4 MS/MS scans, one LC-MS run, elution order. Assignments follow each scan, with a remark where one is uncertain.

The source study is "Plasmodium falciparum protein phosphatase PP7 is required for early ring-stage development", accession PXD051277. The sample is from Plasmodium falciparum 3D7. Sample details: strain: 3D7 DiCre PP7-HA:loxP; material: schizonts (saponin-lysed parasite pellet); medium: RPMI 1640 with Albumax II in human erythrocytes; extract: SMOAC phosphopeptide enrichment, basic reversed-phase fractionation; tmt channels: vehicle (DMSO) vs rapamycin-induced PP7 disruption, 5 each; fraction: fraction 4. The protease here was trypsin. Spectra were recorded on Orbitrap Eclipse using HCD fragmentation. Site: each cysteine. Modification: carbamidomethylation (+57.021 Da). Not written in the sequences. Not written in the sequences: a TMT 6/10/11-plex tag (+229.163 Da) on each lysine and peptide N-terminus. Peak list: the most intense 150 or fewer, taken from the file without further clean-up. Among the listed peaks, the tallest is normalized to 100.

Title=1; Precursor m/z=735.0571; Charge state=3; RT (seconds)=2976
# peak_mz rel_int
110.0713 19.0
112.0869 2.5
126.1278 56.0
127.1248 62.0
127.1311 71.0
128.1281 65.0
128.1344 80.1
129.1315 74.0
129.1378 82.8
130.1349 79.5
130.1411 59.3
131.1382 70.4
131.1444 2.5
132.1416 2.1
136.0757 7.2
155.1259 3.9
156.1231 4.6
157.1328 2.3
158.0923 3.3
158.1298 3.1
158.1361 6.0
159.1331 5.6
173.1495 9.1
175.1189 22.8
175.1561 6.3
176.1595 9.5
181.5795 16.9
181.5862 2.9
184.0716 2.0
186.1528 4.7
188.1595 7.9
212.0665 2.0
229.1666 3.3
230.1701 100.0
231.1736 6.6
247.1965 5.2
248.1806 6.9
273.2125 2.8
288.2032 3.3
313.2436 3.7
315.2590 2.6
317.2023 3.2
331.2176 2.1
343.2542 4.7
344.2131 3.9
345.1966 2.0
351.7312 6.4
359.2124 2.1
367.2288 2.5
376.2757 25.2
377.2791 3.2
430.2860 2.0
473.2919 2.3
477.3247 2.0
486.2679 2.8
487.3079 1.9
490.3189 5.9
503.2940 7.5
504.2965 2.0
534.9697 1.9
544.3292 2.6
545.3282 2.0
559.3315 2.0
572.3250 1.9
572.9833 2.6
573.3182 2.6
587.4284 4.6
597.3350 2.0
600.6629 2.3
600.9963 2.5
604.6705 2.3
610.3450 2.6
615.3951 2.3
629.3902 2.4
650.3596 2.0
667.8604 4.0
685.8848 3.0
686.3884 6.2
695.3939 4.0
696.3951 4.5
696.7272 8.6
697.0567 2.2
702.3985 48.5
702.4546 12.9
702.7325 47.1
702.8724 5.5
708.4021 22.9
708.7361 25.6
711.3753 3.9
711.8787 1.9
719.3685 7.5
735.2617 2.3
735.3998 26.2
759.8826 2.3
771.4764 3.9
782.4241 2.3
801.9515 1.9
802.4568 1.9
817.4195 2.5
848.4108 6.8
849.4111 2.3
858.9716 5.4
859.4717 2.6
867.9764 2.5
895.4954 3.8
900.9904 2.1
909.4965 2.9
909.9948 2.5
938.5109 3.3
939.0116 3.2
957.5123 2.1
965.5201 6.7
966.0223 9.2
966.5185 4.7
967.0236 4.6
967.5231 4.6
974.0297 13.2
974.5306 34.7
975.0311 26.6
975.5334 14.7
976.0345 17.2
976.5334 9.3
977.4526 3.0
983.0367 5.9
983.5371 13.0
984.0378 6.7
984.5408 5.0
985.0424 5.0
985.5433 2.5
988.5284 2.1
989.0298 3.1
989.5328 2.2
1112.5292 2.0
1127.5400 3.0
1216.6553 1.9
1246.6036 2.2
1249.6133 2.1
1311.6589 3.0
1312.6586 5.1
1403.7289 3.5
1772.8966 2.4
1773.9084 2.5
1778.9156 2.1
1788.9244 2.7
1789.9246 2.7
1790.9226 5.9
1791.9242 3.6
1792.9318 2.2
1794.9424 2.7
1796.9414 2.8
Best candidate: KDS[Phospho]KEESENTLR
Est. probability: 99%
Peak identities:
- Imm-R-NH3, 112.0869
- reporter, 126.1278
- reporter, 127.1248
- reporter, 127.1311
- reporter, 128.1281
- reporter, 128.1344
- reporter, 129.1315
- reporter, 129.1378
- reporter, 130.1349
- reporter, 130.1411
- reporter, 131.1382
- reporter, 131.1444
- reporter 13C, 132.1416
- y1-NH3, 158.0923
- y1, 175.1189
- cleaved tag, 230.1701
- cleaved tag 13C, 231.1736
- y2, 288.2032
- b2++, 351.7312
- y4-NH3, 486.2679
- y4, 503.2940
- y4 13C, 504.2965
- b1, 587.4284
- b5-H3PO4++, 629.3902
- y9++, 667.8604
- precursor-H3PO4+++, 702.3985
- b2, 702.4546
- precursor-H3PO4+++ 13C, 702.7325
- y6, 719.3685
- y11-H3PO4++, 759.8826
- b3-H3PO4, 771.4764
- b8-H3PO4++, 801.9515
- b8-H3PO4++ 13C, 802.4568
- y7, 848.4108
- y7 13C, 849.4111
- b9-H3PO4++, 858.9716
- b9-H3PO4++ 13C, 859.4717
- b10-H3PO4++, 909.4965
- b10-H3PO4++ 13C, 909.9948
- y8, 977.4526
- y10-H3PO4, 1403.7289

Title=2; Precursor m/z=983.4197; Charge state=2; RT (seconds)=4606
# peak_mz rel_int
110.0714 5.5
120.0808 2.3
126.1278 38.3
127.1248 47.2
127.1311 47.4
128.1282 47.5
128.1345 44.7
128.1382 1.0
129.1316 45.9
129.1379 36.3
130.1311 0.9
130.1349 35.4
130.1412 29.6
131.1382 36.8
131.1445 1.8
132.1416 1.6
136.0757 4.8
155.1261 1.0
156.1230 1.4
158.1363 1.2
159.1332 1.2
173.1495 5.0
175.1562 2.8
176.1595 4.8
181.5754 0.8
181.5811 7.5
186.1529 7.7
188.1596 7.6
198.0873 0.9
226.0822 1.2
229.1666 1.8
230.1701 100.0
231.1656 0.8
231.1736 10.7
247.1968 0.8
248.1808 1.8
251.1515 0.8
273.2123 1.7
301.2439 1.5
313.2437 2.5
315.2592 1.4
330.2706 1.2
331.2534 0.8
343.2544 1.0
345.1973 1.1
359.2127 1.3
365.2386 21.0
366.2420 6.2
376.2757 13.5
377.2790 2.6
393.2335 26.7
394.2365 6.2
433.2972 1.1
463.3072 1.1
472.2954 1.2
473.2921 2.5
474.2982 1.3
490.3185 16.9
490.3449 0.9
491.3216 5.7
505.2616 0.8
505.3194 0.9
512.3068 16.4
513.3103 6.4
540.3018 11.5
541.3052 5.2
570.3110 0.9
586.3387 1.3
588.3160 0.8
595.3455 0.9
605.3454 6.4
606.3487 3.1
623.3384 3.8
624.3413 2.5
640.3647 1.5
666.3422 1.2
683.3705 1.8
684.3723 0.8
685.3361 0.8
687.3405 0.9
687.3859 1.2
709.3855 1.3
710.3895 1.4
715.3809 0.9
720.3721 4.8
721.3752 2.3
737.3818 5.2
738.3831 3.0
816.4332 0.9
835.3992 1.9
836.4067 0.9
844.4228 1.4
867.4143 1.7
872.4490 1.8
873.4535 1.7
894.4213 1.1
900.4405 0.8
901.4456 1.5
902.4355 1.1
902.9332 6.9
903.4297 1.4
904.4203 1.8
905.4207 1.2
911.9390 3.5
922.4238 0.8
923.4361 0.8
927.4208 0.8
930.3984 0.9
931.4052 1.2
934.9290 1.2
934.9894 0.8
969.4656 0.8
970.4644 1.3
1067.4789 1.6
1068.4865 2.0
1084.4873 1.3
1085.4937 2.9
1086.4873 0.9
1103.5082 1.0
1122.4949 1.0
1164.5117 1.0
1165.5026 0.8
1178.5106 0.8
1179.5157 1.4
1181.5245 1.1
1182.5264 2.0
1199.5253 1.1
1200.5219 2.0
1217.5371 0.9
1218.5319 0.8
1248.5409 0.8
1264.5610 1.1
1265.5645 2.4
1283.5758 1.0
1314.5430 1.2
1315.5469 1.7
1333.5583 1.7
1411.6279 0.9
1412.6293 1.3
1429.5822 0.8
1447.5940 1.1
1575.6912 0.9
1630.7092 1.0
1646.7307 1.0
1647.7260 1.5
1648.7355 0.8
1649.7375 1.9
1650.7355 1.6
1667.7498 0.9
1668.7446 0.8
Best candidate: YFM[Oxidation]NYS[Phospho]DDDNK
Est. probability: 99%
Peak identities:
- Imm-F, 120.0808
- reporter, 126.1278
- reporter, 127.1248
- reporter, 127.1311
- reporter, 128.1282
- reporter, 128.1345
- reporter, 128.1382
- reporter, 129.1316
- reporter, 129.1379
- reporter, 130.1311
- reporter, 130.1349
- reporter, 130.1412
- reporter, 131.1382
- reporter, 131.1445
- reporter 13C, 132.1416
- Imm-Y, 136.0757
- cleaved tag, 230.1701
- cleaved tag 13C, 231.1736
- a1, 365.2386
- a1 13C, 366.2420
- y1, 376.2757
- y1 13C, 377.2790
- b1, 393.2335
- b1 13C, 394.2365
- y2-NH3, 473.2921
- y2-NH3 13C, 474.2982
- y2, 490.3185
- y2 13C, 491.3216
- a2, 512.3068
- a2 13C, 513.3103
- b2, 540.3018
- b2 13C, 541.3052
- y3-NH3, 588.3160
- y3, 605.3454
- y3 13C, 606.3487
- b3-CH4SO, 623.3384
- b3-CH4SO 13C, 624.3413
- b3, 687.3405
- y4, 720.3721
- y4 13C, 721.3752
- b4-CH4SO, 737.3818
- b4-CH4SO 13C, 738.3831
- y5, 835.3992
- y5 13C, 836.4067
- b5-CH4SO, 900.4405
- y6-H3PO4, 904.4203
- y6-H3PO4 13C, 905.4207
- y7-H3PO4, 1067.4789
- y7-H3PO4 13C, 1068.4865
- y8-H3PO4, 1181.5245

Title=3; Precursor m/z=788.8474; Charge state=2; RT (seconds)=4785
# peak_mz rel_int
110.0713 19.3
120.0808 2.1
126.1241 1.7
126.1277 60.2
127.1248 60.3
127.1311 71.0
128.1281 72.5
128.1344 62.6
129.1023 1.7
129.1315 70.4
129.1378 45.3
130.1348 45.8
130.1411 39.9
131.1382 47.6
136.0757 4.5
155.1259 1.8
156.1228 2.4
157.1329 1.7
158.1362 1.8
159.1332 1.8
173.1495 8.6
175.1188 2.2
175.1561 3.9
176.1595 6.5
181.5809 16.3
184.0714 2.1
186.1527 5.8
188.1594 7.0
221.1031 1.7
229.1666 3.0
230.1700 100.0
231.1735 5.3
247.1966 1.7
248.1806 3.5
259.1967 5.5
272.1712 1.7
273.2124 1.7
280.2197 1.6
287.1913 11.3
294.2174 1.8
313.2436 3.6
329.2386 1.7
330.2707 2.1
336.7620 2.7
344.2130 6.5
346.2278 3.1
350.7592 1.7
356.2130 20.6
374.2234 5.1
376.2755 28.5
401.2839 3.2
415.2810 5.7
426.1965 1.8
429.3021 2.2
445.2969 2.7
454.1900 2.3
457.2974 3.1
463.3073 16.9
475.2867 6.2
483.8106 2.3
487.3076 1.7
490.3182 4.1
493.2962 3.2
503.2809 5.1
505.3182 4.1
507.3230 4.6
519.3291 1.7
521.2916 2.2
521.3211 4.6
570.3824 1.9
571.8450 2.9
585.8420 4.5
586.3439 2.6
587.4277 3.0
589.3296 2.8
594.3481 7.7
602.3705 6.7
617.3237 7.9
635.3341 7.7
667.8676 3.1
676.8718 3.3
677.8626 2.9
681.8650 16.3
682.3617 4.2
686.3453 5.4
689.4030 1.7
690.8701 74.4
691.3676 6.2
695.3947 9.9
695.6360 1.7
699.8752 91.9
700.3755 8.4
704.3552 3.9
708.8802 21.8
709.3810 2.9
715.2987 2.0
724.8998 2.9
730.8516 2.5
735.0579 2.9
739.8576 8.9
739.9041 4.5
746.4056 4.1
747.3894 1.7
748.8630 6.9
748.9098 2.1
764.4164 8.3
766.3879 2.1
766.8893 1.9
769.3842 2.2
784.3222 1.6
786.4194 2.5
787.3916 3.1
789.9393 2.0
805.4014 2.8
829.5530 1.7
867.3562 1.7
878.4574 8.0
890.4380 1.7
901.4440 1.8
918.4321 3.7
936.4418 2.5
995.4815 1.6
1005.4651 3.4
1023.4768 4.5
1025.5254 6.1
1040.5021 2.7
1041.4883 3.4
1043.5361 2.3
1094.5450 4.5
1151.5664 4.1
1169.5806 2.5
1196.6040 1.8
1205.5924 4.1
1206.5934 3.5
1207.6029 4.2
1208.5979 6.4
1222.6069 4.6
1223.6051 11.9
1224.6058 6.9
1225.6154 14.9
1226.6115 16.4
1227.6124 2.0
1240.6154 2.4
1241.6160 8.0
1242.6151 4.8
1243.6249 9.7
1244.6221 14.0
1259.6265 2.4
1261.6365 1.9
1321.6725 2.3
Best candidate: GS[Phospho]FNS[Phospho]TMSK
Est. probability: 80%
Other candidates: GS[Phospho]FNST[Phospho]MSK - 20%
Peak identities, taking the likeliest candidate:
- Imm-F, 120.0808
- reporter, 126.1241
- reporter, 126.1277
- reporter, 127.1248
- reporter, 127.1311
- reporter, 128.1281
- reporter, 128.1344
- reporter, 129.1315
- reporter, 129.1378
- reporter, 130.1348
- reporter, 130.1411
- reporter, 131.1382
- cleaved tag, 230.1700
- cleaved tag 13C, 231.1735
- a1, 259.1967
- b1, 287.1913
- b2-H3PO4, 356.2130
- y1, 376.2755
- a2, 426.1965
- y2-H2O, 445.2969
- b2, 454.1900
- y2, 463.3073
- b3-H3PO4, 503.2809
- y3, 594.3481
- b4-H3PO4, 617.3237
- y4, 695.3947
- b4, 715.2987
- precursor-H3PO4++, 739.8576
- y5-H3PO4, 764.4164
- b5-H3PO4, 784.3222
- y6-H3PO4, 878.4574
- y7-H3PO4, 1025.5254

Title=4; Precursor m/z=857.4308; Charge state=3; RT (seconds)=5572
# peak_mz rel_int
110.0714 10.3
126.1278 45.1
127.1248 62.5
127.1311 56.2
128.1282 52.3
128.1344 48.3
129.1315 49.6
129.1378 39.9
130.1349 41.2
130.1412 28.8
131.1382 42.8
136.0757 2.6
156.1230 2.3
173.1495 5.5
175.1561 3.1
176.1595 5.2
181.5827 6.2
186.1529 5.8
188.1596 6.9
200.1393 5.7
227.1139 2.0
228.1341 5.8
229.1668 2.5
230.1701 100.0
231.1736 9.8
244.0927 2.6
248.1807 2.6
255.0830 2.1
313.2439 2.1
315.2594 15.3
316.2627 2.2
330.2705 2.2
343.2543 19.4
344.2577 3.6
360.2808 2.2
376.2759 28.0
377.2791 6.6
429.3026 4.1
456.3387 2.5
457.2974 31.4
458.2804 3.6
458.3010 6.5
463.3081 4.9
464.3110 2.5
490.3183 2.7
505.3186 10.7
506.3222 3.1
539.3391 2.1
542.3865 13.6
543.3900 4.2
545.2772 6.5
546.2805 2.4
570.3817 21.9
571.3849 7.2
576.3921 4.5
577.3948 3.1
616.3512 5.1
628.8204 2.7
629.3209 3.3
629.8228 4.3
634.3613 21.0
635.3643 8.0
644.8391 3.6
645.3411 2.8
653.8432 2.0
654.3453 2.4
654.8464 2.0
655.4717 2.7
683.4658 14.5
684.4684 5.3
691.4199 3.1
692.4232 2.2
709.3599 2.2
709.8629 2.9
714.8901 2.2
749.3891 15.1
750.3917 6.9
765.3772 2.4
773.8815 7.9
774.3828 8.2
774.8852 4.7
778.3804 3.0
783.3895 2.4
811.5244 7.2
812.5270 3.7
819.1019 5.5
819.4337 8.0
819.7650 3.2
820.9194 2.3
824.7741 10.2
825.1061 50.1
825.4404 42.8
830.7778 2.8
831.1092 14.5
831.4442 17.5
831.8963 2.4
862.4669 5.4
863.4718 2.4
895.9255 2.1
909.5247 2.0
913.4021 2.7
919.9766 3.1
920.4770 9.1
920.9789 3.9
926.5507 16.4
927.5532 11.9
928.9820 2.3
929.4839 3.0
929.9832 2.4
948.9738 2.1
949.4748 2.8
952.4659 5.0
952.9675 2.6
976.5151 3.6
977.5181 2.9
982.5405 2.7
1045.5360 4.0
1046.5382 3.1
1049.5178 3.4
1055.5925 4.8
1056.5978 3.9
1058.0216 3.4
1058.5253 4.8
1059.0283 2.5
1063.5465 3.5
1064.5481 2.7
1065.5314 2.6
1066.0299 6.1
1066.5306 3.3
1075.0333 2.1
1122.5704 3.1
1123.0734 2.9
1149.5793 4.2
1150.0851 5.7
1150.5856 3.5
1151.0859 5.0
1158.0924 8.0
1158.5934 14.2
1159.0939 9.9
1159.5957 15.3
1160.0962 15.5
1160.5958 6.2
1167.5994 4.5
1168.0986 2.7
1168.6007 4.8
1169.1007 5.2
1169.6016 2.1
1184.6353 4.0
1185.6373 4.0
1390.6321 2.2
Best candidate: LNILQDEES[Phospho]RSNIDEEK
Est. probability: 85%
Other candidates: LNILQDEESRS[Phospho]NIDEEK - 15%
Peak identities, taking the likeliest candidate:
- reporter, 126.1278
- reporter, 127.1248
- reporter, 127.1311
- reporter, 128.1282
- reporter, 128.1344
- reporter, 129.1315
- reporter, 129.1378
- reporter, 130.1349
- reporter, 130.1412
- reporter, 131.1382
- cleaved tag, 230.1701
- cleaved tag 13C, 231.1736
- a1, 315.2594
- a1 13C, 316.2627
- b1, 343.2543
- b1 13C, 344.2577
- y1, 376.2759
- y1 13C, 377.2791
- a2, 429.3026
- b2, 457.2974
- b2 13C, 458.3010
- y2, 505.3186
- y2 13C, 506.3222
- a3, 542.3865
- a3 13C, 543.3900
- b3, 570.3817
- b3 13C, 571.3849
- y3-H2O, 616.3512
- y3, 634.3613
- y3 13C, 635.3643
- y9-H3PO4++, 644.8391
- y9-H3PO4++ 13C, 645.3411
- a4, 655.4717
- b4, 683.4658
- b4 13C, 684.4684
- y10-H3PO4++, 709.3599
- y10-H3PO4++ 13C, 709.8629
- y4, 749.3891
- y4 13C, 750.3917
- y11-H3PO4++, 773.8815
- y11-H3PO4++ 13C, 774.3828
- y11-H3PO4++ 13C2, 774.8852
- b5, 811.5244
- b5 13C, 812.5270
- precursor-H3PO4+++, 824.7741
- y5, 862.4669
- y5 13C, 863.4718
- b6-NH3, 909.5247
- b14-H3PO4++, 919.9766
- b6, 926.5507
- b6 13C, 927.5532
- y6, 976.5151
- y6 13C, 977.5181
- y7-H2O, 1045.5360
- y7-H2O 13C, 1046.5382
- b7, 1055.5925
- b7 13C, 1056.5978
- y7, 1063.5465
- y7 13C, 1064.5481
- y16-H3PO4++, 1065.5314
- y16-H3PO4++ 13C, 1066.0299
- y16-H3PO4++ 13C2, 1066.5306
- b8-NH3, 1167.5994
- b8-NH3 13C, 1168.6007
- b8-NH3 13C2, 1169.6016
- b8, 1184.6353
- b8 13C, 1185.6373